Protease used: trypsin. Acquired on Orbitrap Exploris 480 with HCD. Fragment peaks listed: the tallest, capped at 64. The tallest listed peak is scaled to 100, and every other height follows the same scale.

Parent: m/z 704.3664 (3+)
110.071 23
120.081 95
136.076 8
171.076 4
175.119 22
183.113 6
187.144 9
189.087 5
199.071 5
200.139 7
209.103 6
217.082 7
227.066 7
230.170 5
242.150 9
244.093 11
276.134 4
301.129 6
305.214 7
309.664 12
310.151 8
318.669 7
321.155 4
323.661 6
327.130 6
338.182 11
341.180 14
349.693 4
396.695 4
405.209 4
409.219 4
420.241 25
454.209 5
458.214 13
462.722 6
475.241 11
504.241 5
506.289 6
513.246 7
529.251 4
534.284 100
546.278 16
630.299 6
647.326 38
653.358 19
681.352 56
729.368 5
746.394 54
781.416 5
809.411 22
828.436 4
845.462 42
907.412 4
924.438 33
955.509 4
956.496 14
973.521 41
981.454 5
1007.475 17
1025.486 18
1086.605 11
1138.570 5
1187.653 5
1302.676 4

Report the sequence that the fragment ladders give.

Precursor (3+) at m/z 704.3664: neutral mass 2110.077 Da.

The y ladder begins at 19.018 (water plus a proton) and is read from the C-terminus:
y1 175.119: +156.101 = R
y2 338.182: +163.063 = Y
y3 475.241: +137.059 = H
y4 546.278: +71.037 = A
y5 647.326: +101.048 = T
y6 746.394: +99.068 = V
y7 845.462: +99.068 = V
y8 973.521: +128.059 = Q
y9 1086.605: +113.084 = L/I
y10 1187.653: +101.048 = T
y11 1302.676: +115.023 = D
Between the last y ion and the whole peptide (MH+): 808.41 = a stretch that the mass alone does not identify

Take a proton (1.007) as the start and read the b series from the N-terminus:
b1 420.241: +419.234 = D with the terminal +304.21
b2 534.284: +114.043 = N
b3 681.352: +147.068 = F
b4 809.411: +128.059 = Q
b5 924.438: +115.027 = D
b6 1025.486: +101.048 = T
b7 1138.570: +113.084 = L/I

Peptide matched to the spectrum: (tmtpro)-DNFQDTLQVVTAHYR, computed mass 2110.077 Da. The mass differences alone cannot distinguish L from I.

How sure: firm
Marked peaks: 110.071: imm H, 120.081: imm F, 136.076: imm Y, 175.119: y1, 189.087: int. DT-CO, 199.071: int. DT-H2O, 209.103: int. AH, 217.082: int. DT, 242.150: int. LQ, 244.093: int. QD, 276.134: int. FQ, 301.129: int. HY, 305.214: intact tag, 310.151: int. TAH, 321.155: y2-NH3, 338.182: y2, 409.219: int. VTAH, 420.241: b1, 458.214: y3-NH3, 475.241: y3, 506.289: a2, 529.251: y4-NH3, 534.284: b2, 546.278: y4, 630.299: y5-NH3, 647.326: y5, 653.358: a3, 681.352: b3, 729.368: y6-NH3, 746.394: y6, 781.416: a4, 809.411: b4, 828.436: y7-NH3, 845.462: y7, 907.412: b5-NH3, 924.438: b5, 955.509: y8-H2O, 956.496: y8-NH3, 973.521: y8, 1007.475: b6-H2O, 1025.486: b6, 1086.605: y9, 1138.570: b7, 1187.653: y10, 1302.676: y11